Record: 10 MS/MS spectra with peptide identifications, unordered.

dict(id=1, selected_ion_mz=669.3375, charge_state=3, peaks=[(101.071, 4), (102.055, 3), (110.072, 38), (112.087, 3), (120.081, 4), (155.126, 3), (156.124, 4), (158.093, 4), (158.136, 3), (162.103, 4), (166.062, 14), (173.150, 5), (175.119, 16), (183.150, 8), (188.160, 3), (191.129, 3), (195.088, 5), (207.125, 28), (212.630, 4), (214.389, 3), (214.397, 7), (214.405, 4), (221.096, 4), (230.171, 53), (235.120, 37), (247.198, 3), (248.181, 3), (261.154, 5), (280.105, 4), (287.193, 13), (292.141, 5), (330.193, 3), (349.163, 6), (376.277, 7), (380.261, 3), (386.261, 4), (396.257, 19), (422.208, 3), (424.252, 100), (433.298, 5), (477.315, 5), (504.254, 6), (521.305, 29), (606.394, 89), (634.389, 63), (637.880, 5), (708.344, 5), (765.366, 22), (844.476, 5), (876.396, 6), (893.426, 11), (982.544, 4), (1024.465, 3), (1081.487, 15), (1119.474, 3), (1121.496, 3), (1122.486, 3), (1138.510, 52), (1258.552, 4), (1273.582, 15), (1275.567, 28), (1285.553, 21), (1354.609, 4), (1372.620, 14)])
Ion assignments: y1 (175.12), y5 (504.25), y7 (708.34), y8 (765.37), y9 (893.43), y10 (1024.47), y11 (1081.49), y12 (1138.51), y13 (1275.57), y14 (1372.62), b1 (287.19), b2 (424.25), b2^2+ (212.63), b3 (521.31), b3^2+ (261.15), b4 (634.39), b8 (982.54), y1-17 (158.09), y9-17 (876.40), y13-17 (1258.55), y14-18 (1354.61), a2 (396.26), a4 (606.39), internal-HG (195.09), internal-HP-28 (207.13), internal-HP (235.12), internal-PHG (292.14), internal-PHGG (349.16), imm Q (101.07), imm H (110.07), imm R-17 (112.09), imm F (120.08), whole tag (230.17)
Call: (tmt)-GHPIPHGGMQGGFGGQSR
Confidence in the match: 99%
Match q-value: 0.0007; Taxon: Homo sapiens; Neutral mass: 2004.991 Da; Residues the ladder does not order: G12-F13, G14-S17

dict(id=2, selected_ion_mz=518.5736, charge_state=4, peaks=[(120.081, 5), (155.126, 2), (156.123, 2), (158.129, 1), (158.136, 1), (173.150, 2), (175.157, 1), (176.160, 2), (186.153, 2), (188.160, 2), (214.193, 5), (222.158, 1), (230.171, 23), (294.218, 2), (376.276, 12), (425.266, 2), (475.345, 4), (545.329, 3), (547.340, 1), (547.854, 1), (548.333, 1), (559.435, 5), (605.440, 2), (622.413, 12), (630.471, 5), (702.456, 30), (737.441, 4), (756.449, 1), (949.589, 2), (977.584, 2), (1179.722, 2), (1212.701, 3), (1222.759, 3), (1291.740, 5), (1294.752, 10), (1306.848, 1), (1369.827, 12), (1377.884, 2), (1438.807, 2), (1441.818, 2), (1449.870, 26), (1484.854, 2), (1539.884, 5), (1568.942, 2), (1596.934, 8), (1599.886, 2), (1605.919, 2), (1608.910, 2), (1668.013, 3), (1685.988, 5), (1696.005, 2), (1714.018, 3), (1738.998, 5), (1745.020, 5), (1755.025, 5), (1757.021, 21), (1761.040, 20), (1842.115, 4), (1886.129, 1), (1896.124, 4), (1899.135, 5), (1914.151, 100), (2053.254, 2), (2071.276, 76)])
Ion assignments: y1 (376.28), y2 (475.35), y3 (622.41), y4 (737.44), y5^2+ (547.85), y6 (1222.76), y7 (1369.83), y8 (1484.85), b1^2+ (294.22), b2 (702.46), b3^2+ (425.27), b4 (977.58), b6 (1449.87), b7 (1596.93), b8 (1696.01), a1 (559.44), a4 (949.59), a7 (1568.94), a8 (1668.01), precursor (2071.28), imm F (120.08), whole tag (230.17)
Call: (tmt)-K(tmt)DFQK(tmt)DFVK(tmt)
Confidence in the match: 99%
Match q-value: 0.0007; Taxon: Homo sapiens; Neutral mass: 2070.265 Da; Residues the ladder does not order: none

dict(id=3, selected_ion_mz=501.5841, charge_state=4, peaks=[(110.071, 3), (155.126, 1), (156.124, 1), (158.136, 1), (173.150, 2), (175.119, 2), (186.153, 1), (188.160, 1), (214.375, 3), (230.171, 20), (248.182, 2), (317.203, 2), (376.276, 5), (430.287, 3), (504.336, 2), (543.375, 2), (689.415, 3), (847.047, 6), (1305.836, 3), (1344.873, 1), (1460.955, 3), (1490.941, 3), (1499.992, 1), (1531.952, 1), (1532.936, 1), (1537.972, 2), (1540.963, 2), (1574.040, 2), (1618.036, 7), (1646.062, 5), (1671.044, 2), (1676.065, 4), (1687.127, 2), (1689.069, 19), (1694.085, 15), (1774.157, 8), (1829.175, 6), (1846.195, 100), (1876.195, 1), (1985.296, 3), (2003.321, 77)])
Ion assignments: y1 (376.28), y2 (504.34), y4 (689.42), y7 (1460.96), y8 (1574.04), y9 (1687.13), b1 (317.20), b2 (430.29), b3 (543.38), b8 (1499.99), precursor (2003.32), whole tag (230.17)
Call: (tmt)-SLIGK(tmt)K(tmt)GQQK(tmt)
Confidence in the match: 90%
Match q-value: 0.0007; Neutral mass: 2002.307 Da; Residues the ladder does not order: G4-K6, G7-Q8

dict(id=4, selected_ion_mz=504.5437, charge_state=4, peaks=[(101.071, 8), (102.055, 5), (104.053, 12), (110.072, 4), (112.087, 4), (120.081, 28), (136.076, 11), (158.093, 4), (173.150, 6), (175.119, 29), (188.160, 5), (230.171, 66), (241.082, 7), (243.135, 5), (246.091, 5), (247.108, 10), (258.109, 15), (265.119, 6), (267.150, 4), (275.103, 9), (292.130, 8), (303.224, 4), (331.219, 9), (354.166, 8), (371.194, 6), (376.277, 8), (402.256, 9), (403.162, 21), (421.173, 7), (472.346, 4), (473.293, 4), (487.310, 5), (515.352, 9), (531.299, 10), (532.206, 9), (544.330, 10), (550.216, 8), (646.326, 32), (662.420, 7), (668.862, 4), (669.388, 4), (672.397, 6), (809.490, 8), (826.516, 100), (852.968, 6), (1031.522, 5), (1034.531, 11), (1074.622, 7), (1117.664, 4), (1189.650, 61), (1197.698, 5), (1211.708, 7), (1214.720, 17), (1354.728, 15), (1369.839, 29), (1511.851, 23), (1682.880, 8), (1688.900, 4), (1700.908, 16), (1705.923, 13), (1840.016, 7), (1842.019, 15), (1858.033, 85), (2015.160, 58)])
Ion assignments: y1 (175.12), y4 (826.52), y7 (1369.84), b1 (331.22), b2 (402.26), b3 (531.30), b4 (646.33), b6 (1074.62), b7 (1189.65), b8^2+ (668.86), y1-17 (158.09), y2-17 (515.35), y3-17 (662.42), y4-17 (809.49), a1 (303.22), precursor (2015.16), internal-DAK(tmt) (544.33), imm E (102.06), imm R-17 (112.09), imm F (120.08), whole tag (230.17)
Call: (tmt)-TAEDAK(tmt)DFFK(tmt)R
Confidence in the match: 99%
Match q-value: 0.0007; Taxon: Homo sapiens; Neutral mass: 2014.146 Da; Residues the ladder does not order: A5-K6, F9-K10

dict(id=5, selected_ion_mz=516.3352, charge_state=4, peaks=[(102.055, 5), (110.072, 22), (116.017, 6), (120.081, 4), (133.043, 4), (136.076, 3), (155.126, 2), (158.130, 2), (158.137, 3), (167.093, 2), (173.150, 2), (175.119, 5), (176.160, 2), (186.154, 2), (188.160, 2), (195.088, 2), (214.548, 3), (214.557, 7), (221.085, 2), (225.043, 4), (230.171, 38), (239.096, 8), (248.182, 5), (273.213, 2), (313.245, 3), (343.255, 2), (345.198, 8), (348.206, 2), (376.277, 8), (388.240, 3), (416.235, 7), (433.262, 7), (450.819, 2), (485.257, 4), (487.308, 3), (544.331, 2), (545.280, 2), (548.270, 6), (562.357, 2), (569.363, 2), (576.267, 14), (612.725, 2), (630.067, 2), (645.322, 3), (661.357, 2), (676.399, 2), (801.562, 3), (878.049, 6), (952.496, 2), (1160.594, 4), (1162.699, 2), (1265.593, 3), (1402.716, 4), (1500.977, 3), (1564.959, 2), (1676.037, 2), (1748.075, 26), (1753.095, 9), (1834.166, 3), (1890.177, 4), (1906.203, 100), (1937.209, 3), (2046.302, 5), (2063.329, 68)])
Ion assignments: y1 (376.28), y2 (562.36), y3 (676.40), y5 (1162.70), y5^3+ (388.24), b1 (343.26), b3 (801.56), b4^2+ (450.82), b7 (1500.98), imm E (102.06), whole tag (230.17)
Call: (tmt)-LK(tmt)TVK(tmt)ENWK(tmt)
Confidence in the match: 90%
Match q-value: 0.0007; Taxon: Homo sapiens; Neutral mass: 2061.312 Da; Residues the ladder does not order: K2-T3, K5-E6

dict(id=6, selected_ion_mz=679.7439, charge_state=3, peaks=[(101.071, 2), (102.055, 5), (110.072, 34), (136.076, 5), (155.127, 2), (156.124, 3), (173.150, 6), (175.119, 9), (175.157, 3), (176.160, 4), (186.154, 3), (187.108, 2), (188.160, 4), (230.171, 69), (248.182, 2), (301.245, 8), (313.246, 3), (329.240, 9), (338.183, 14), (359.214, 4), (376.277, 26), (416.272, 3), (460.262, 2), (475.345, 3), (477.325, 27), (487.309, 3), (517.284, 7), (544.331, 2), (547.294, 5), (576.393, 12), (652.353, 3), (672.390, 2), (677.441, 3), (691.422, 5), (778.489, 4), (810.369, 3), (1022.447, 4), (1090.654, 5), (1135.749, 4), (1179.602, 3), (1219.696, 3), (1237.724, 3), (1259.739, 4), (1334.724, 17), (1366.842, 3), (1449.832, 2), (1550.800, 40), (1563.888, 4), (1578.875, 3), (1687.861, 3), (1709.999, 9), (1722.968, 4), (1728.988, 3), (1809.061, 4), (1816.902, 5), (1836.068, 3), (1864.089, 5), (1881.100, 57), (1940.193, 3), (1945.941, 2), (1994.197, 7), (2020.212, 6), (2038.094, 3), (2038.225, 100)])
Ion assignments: y1 (376.28), y2 (475.35), y3 (576.39), y4 (677.44), y5 (778.49), y6 (1135.75), b1 (329.24), b2 (416.27), b3 (544.33), b4 (672.39), b7 (1259.74), a1 (301.25), imm Q (101.07), imm E (102.06), whole tag (230.17)
Call: (tmt)-VSQQTEK(tmt)TTTVK(tmt)
Confidence in the match: 90%
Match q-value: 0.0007; Taxon: Homo sapiens; Neutral mass: 2036.210 Da; Residues the ladder does not order: T5-E6

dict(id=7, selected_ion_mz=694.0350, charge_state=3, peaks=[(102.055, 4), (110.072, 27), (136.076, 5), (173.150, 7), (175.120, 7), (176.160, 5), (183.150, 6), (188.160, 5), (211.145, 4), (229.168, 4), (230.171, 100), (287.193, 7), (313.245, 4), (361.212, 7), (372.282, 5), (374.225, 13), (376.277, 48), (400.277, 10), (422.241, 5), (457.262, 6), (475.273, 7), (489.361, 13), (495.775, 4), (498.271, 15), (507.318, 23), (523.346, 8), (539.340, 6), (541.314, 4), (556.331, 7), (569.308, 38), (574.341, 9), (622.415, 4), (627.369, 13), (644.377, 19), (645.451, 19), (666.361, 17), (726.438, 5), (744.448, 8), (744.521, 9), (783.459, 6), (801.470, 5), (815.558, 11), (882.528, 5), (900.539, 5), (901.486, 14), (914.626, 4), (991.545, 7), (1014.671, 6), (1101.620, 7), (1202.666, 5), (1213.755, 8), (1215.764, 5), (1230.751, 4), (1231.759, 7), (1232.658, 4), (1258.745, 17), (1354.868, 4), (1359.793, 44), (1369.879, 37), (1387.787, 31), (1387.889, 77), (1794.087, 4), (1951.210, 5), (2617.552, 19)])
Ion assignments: y1 (376.28), y2 (507.32), y3 (644.38), b1 (361.21), b2 (498.27), b3 (569.31), b4 (666.36), b7^2+ (495.78), a3 (541.31), internal-PPIN (422.24), imm E (102.06), imm H (110.07), whole tag (230.17)
Call: (tmt)-MHAPPINMESVHMK(tmt)
Confidence in the match: 99%
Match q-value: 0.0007; Taxon: Homo sapiens; Neutral mass: 2079.083 Da; Residues the ladder does not order: P5-N7, M8-V11

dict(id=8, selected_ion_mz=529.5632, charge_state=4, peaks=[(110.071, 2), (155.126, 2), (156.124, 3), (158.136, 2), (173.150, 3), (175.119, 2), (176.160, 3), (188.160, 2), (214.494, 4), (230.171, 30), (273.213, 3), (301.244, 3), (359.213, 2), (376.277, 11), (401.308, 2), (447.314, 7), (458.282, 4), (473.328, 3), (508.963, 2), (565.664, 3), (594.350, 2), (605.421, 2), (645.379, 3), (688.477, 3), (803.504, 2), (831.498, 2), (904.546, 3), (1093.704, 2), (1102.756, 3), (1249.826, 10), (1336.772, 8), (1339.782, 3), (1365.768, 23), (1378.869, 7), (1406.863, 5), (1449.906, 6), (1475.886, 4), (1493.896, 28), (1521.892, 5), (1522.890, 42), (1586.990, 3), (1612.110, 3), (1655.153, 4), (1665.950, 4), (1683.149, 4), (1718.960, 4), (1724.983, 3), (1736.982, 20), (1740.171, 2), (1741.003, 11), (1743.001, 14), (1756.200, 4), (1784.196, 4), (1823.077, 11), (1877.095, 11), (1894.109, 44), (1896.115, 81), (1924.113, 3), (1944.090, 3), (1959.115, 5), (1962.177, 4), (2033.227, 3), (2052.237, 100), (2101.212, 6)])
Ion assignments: y1 (376.28), y2 (447.31), y3 (594.35), b1 (359.21), b6 (1406.86), b7 (1521.89), y4-64 (645.38), a2 (688.48), a6 (1378.87), a7 (1493.90), whole tag (230.17)
Call: (tmt)-EK(tmt)GK(tmt)FEDM(ox)AK(tmt)
Confidence in the match: 90%
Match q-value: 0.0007; Neutral mass: 2114.224 Da; Residues the ladder does not order: K2-E6

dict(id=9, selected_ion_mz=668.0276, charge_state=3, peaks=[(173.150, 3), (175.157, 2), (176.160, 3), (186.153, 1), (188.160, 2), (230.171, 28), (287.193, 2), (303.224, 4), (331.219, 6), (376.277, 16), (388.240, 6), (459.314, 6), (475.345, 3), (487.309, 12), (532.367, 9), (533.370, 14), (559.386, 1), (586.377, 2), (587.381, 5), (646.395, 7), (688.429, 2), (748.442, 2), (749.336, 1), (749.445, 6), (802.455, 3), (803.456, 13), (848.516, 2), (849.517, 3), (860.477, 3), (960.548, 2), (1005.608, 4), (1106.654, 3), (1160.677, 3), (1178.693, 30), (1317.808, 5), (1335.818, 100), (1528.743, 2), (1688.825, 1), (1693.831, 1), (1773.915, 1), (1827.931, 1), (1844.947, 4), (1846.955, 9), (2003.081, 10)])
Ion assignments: y1 (376.28), y2 (475.35), b1 (331.22), b4 (749.34), a1 (303.22), whole tag (230.17)
Call: (tmt)-TC(cam)EEC(cam)NFK(tmt)VK(tmt)
Confidence in the match: 90%
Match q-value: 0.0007; Taxon: Homo sapiens; Neutral mass: 2001.061 Da; Residues the ladder does not order: C2-E4, C5-K8

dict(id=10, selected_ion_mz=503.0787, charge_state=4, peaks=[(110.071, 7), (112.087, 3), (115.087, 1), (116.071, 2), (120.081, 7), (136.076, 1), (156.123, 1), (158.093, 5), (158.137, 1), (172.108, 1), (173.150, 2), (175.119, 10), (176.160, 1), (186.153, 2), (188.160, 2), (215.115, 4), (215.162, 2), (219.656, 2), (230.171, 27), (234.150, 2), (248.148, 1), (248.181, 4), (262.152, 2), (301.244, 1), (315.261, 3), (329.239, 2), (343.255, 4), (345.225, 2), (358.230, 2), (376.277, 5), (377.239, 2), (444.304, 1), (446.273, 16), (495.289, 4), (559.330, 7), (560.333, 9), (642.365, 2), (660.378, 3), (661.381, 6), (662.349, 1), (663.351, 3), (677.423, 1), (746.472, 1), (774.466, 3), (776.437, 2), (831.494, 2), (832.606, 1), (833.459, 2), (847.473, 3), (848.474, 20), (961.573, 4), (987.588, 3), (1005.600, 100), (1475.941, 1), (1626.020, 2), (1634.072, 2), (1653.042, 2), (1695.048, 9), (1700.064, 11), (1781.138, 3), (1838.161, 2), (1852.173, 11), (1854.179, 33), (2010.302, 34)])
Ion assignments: y1 (376.28), y3 (832.61), b1 (377.24), imm F (120.08), whole tag (230.17)
Call: (tmt)-FSQVK(tmt)EVK(tmt)K(tmt)
Confidence in the match: 90%
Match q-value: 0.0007; Taxon: Homo sapiens; Neutral mass: 2008.286 Da; Residues the ladder does not order: S2-E6, V7-K8

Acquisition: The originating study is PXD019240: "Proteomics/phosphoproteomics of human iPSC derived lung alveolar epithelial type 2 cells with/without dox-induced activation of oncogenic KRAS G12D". Sample source (organism): Homo sapiens. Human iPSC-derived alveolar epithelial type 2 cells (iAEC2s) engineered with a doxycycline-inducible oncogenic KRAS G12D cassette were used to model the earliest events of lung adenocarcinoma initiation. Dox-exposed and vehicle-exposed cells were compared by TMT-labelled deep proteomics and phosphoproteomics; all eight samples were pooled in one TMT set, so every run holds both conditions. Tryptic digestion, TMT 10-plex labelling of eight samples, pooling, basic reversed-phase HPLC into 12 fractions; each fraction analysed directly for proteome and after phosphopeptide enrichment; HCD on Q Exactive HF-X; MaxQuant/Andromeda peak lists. Digested with trypsin. Acquisition was done on Q Exactive HF-X. Peaks come from MaxQuant's processed lists, in which most multiply charged fragments are given as 1+.